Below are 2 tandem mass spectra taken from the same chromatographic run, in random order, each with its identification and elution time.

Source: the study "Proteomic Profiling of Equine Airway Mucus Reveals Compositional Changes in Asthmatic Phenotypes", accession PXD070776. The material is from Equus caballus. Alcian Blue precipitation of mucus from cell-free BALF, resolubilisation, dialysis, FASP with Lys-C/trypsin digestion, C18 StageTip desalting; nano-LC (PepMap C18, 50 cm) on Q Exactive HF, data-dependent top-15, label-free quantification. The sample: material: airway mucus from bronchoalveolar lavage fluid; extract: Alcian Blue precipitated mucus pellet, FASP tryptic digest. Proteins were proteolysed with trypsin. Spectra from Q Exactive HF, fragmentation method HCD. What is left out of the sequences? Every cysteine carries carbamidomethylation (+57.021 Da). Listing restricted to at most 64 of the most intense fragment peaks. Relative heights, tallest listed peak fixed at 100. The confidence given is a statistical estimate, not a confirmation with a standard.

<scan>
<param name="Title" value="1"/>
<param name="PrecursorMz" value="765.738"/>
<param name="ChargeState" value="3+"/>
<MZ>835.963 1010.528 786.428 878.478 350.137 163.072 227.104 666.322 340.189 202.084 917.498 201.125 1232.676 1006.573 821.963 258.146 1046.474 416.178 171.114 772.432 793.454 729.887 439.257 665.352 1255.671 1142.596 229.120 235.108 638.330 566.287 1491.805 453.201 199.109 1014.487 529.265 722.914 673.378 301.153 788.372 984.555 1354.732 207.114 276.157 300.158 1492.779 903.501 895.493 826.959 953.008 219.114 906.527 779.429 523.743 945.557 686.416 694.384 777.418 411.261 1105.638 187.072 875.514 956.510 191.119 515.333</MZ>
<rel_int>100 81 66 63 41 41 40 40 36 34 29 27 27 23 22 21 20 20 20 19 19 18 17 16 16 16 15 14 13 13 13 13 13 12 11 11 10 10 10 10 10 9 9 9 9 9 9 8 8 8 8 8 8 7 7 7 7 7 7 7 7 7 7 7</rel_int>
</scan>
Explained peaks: y2 = 163.072 | y3 = 276.157 | b2 = 202.084 | b3 = 301.153 | b4 = 416.178 | b5 = 529.265 | b6 = 666.322 | b8 = 878.478 | b9 = 1006.573 | b11 = 1232.676 | b13(2+) = 729.887 | b14(2+) = 786.428 | b15(2+) = 835.963 | b16(2+) = 917.498 | b17(2+) = 953.008 | b18(2+) = 1010.528 | y3-H2O = 258.146 | b14-H2O(2+) = 777.418 | b15-H2O(2+) = 826.959 | a6 = 638.330 | int LG = 171.114 | int AD = 187.072 | int PE-CO = 199.109 | int DL-CO = 201.125 | int YA-CO = 207.114 | int PE = 227.104 | int DL = 229.120 | int YA = 235.108 | int ADL = 300.158 | int PEL = 340.189 | int YAD = 350.137 | int PELV = 439.257 | int PEPE = 453.201 | int PEPEL = 566.287 | int PEPELV = 665.352
Interpretation: SNVDLHVLKPEPELVYADLGS
How sure: confident
RT: 38.5 min

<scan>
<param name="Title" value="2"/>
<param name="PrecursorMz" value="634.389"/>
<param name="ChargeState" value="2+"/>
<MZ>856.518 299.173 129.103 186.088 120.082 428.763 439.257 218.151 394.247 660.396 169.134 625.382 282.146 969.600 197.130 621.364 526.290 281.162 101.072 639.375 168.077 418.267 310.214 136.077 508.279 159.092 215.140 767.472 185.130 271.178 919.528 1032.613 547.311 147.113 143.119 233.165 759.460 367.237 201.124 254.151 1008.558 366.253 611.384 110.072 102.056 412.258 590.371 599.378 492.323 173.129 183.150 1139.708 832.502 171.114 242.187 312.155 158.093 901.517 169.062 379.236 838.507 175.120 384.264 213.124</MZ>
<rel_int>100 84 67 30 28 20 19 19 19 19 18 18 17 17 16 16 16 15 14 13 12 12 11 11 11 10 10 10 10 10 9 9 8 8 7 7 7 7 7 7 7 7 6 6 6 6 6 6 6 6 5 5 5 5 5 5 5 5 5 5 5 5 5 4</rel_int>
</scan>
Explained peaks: y2 = 218.151 | y4 = 418.267 | y5 = 547.311 | y6 = 660.396 | y7 = 759.460 | y8 = 856.518 | y8(2+) = 428.763 | y9 = 969.600 | y11 = 1139.708 | b2 = 186.088 | b3 = 299.173 | b4 = 412.258 | y2-NH3 = 201.124 | y8-H2O = 838.507 | b2-H2O = 168.077 | b2-NH3 = 169.062 | b3-H2O = 281.162 | b3-NH3 = 282.146 | b4-H2O = 394.247 | b6-H2O = 590.371 | b8-H2O = 832.502 | b9-H2O = 919.528 | b10-H2O = 1032.613 | a1 = 101.072 | a2 = 158.093 | a3 = 271.178 | a4 = 384.264 | parent-H2O(2+) = 625.382 | int GL-CO = 143.119 | int PV-CO = 169.134 | int GL = 171.114 | int PV = 197.130 | int LK = 242.187 | int LPV = 310.214 | int PVLE = 439.257 | int PVLES = 526.290 | int PVLESL = 639.375 | imm E = 102.056
Interpretation: QGLLPVLESLKA
How sure: confident
RT: 41.3 min